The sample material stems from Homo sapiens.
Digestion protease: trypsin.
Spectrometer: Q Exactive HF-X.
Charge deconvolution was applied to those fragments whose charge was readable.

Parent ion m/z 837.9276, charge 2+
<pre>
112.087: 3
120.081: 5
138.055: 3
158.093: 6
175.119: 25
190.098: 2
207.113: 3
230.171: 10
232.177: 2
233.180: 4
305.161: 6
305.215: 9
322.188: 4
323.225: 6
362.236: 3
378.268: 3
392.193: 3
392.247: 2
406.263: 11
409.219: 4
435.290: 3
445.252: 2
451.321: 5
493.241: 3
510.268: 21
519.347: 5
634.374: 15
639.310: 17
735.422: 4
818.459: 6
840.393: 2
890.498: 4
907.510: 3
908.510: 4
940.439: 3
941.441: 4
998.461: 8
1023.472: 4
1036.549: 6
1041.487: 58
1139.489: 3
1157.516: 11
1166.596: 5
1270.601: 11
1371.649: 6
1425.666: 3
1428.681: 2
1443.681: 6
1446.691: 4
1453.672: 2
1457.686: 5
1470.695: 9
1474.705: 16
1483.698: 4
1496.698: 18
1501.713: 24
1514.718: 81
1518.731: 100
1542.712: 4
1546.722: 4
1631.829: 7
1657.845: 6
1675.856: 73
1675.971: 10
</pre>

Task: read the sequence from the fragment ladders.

The precursor appears at m/z 837.9276 with charge 2+; its neutral mass is 1673.841 Da.

y-ion series, C-terminus onward, starting at 19.018 (water plus a proton):
y1 175.119: +156.101 = R
y2 322.188: +147.069 = F
y3 409.219: +87.031 = S
y4 510.268: +101.049 = T
y5 639.310: +129.042 = perhaps E
y? 940.439: +301.129 = a stretch that the mass alone does not identify
y? 1041.487: +101.048 = T
Step from the final y ion to the whole peptide (MH+): 633.36 = a stretch that the mass alone does not identify

b series, read from the N-terminus, starting from a proton (1.007):
b1 406.263: +405.256 = T with the terminal +304.21
b2 519.347: +113.084 = L/I
b3 634.374: +115.027 = D
b4 735.422: +101.048 = T
b6 907.510: +172.088 = a gap that could be A + T
b7 1036.549: +129.039 = E

Partial sequence: (tmtpro)-TLDT[172.088 Da]E[129.042 Da]TSFR. L is written for L/I.

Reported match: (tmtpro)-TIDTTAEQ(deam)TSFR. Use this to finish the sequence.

TA weighs 172.085, for the gap of 172.088.
Q(deam) weighs 129.043, for the gap of 129.042.
Whole peptide: calculated 1673.843 Da, measured 1673.841.

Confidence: secure
Marked peaks: {"175.119": "y1", "322.188": "y2", "409.219": "y3", "510.268": "y4", "639.310": "y5", "940.439": "y8", "1041.487": "y9", "406.263": "b1", "519.347": "b2", "634.374": "b3", "735.422": "b4", "907.510": "b6", "1036.549": "b7", "158.093": "y1-17", "305.161": "y2-17", "392.193": "y3-17", "493.241": "y4-17", "1023.472": "y9-18", "1139.489": "y10-17", "818.459": "b5-18", "378.268": "a1", "112.087": "immonium R-17", "120.081": "immonium F", "305.215": "cleaved tag"}